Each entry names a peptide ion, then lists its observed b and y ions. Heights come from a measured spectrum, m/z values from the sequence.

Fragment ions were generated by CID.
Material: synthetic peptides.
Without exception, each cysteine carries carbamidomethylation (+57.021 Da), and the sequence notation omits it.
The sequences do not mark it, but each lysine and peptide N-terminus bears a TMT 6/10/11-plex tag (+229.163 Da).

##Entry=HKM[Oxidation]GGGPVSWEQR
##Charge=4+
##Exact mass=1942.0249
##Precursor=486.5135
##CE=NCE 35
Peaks
Masse 413.574 Int. 999 [b(8)+++]
Masse 442.585 Int. 957 [b(9)+++]
Masse 619.858 Int. 605 [b(8)++]
Masse 705.331 Int. 605 [y(5)]
Masse 432.220 Int. 563 [y(3)]
Masse 521.797 Int. 549 [b(6)++]
Masse 464.776 Int. 535 [b(4)++]
Masse 663.374 Int. 520 [b(9)++]
Masse 547.625 Int. 436 [b(11)+++]
Masse 451.230 Int. 408 [y(7)++]
Masse 618.299 Int. 310 [y(4)]
Masse 380.551 Int. 253 [b(7)+++]
Masse 348.200 Int. 225 [b(6)+++]
Masse 353.169 Int. 225 [y(5)++]
Masse 309.653 Int. 211 [y(4)++]
Masse 303.178 Int. 183 [y(2)]
Masse 590.312 Int. 169 [b(12)+++]
Masse 504.611 Int. 155 [b(10)+++]
Masse 175.119 Int. 84 [y(1)]
Masse 493.286 Int. 70 [b(5)++]
Masse 536.762 Int. 70 [y(10)++]
Masse 402.704 Int. 56 [y(6)++]
Masse 570.323 Int. 56 [b(7)++]
Masse 756.413 Int. 56 [b(10)++]
Masse 804.400 Int. 56 [y(6)]
Masse 329.193 Int. 42 [b(5)+++]
Masse 362.747 Int. 42 [b(2)++]
Masse 526.275 Int. 42 [y(12)+++]
Masse 508.251 Int. 28 [y(9)++]
Masse 291.179 Int. 14 [b(3)+++]
Masse 367.229 Int. 14 [b(1)]
Masse 610.280 Int. 14 [y(11)++]
Masse 724.487 Int. 14 [b(2)]
$$$$

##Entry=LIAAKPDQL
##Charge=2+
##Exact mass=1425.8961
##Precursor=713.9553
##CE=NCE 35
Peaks
Masse 584.379 Int. 999 [b(7)++]
Masse 478.339 Int. 150 [b(5)++]
Masse 648.408 Int. 130 [b(8)++]
Masse 971.572 Int. 120 [y(7)]
Masse 1084.656 Int. 100 [y(8)]
Masse 343.254 Int. 90 [b(1)]
Masse 456.338 Int. 90 [b(2)]
Masse 527.375 Int. 60 [b(3)]
Masse 900.535 Int. 60 [y(6)]
Masse 955.670 Int. 60 [b(5)]
Masse 598.413 Int. 50 [b(4)]
Masse 829.498 Int. 40 [y(5)]
Masse 472.240 Int. 30 [y(4)]
Masse 526.865 Int. 10 [b(6)++]
$$$$

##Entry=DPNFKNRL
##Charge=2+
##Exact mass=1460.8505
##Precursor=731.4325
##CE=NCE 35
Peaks
Masse 559.338 Int. 999 [y(7)++]
Masse 1117.668 Int. 180 [y(7)]
Masse 345.197 Int. 110 [b(1)]
Masse 665.885 Int. 100 [b(7)++]
$$$$

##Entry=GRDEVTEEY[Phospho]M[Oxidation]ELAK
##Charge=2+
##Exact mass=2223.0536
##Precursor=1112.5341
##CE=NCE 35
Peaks
Masse 558.320 Int. 999 [b(3)]
Masse 1079.505 Int. 749 [y(6)]
Masse 1016.521 Int. 519 [b(7)]
Masse 376.276 Int. 350 [y(1)]
Masse 786.431 Int. 280 [b(5)]
Masse 1145.564 Int. 260 [b(8)]
Masse 1666.748 Int. 260 [y(11)]
Masse 687.362 Int. 190 [b(4)]
Masse 560.397 Int. 180 [y(3)]
Masse 1848.792 Int. 180 [b(13)]
Masse 836.475 Int. 170 [y(5)]
Masse 447.313 Int. 160 [y(2)]
Masse 1438.637 Int. 160 [y(9)]
Masse 969.442 Int. 120 [y(13)++]
Masse 1388.593 Int. 120 [b(9)]
Masse 1537.706 Int. 120 [y(10)]
Masse 689.440 Int. 110 [y(4)]
Masse 924.900 Int. 110 [b(13)++]
Masse 887.478 Int. 90 [b(6)]
Masse 1664.671 Int. 90 [b(11)]
Masse 1777.755 Int. 80 [b(12)]
Masse 1781.775 Int. 70 [y(12)]
Masse 1208.547 Int. 60 [y(7)]
Masse 508.764 Int. 40 [b(7)++]
Masse 832.839 Int. 40 [b(11)++]
Masse 891.391 Int. 40 [y(12)++]
Masse 443.293 Int. 30 [b(2)]
Masse 1535.629 Int. 30 [b(10)]
Masse 1937.876 Int. 30 [y(13)]
Masse 604.777 Int. 20 [y(7)++]
Masse 669.299 Int. 20 [y(8)++]
Masse 833.878 Int. 20 [y(11)++]
Masse 889.381 Int. 20 [b(12)++]
Masse 1337.590 Int. 20 [y(8)]
Masse 573.285 Int. 10 [b(8)++]
Masse 768.318 Int. 10 [b(10)++]
$$$$

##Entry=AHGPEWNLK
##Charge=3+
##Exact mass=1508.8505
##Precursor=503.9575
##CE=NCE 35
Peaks
Masse 376.276 Int. 999 [y(1)]
Masse 567.798 Int. 929 [b(8)++]
Masse 489.360 Int. 894 [y(2)]
Masse 454.235 Int. 754 [b(6)++]
Masse 361.195 Int. 648 [b(5)++]
Masse 511.256 Int. 631 [b(7)++]
Masse 592.340 Int. 491 [b(4)]
Masse 603.403 Int. 473 [y(3)]
Masse 495.288 Int. 403 [b(3)]
Masse 438.266 Int. 350 [b(2)]
Masse 536.803 Int. 333 [y(7)++]
Masse 721.383 Int. 245 [b(5)]
Masse 789.482 Int. 193 [y(4)]
Masse 395.245 Int. 88 [y(4)++]
Masse 301.207 Int. 70 [b(1)]
Masse 248.147 Int. 53 [b(3)++]
Masse 459.766 Int. 53 [y(5)++]
Masse 296.674 Int. 35 [b(4)++]
Masse 302.205 Int. 35 [y(3)++]
Masse 605.333 Int. 35 [y(8)++]
Masse 907.462 Int. 35 [b(6)]
Masse 918.525 Int. 18 [y(5)]
$$$$

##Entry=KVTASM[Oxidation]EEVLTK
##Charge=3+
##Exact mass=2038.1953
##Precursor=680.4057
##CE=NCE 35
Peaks
Masse 477.323 Int. 999 [y(2)]
Masse 590.407 Int. 922 [y(3)]
Masse 781.947 Int. 922 [b(10)++]
Masse 725.405 Int. 845 [b(9)++]
Masse 376.276 Int. 384 [y(1)]
Masse 611.349 Int. 384 [b(7)++]
Masse 689.476 Int. 384 [y(4)]
Masse 591.318 Int. 230 [y(8)++]
Masse 818.518 Int. 230 [y(5)]
Masse 832.471 Int. 230 [b(11)++]
Masse 394.276 Int. 154 [b(3)++]
Masse 473.310 Int. 154 [b(5)++]
Masse 546.828 Int. 154 [b(6)++]
Masse 429.794 Int. 77 [b(4)++]
Masse 547.802 Int. 77 [y(7)++]
Masse 947.561 Int. 77 [y(6)]
$$$$